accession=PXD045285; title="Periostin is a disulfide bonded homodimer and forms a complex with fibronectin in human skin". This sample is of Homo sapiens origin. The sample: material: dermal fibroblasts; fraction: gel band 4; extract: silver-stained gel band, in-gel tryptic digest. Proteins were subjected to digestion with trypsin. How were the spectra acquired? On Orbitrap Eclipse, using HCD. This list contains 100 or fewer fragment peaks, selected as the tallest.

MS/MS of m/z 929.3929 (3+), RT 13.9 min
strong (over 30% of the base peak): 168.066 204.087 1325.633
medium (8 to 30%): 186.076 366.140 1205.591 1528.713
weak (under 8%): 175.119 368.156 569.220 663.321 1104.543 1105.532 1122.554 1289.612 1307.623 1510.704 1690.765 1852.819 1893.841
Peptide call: not identified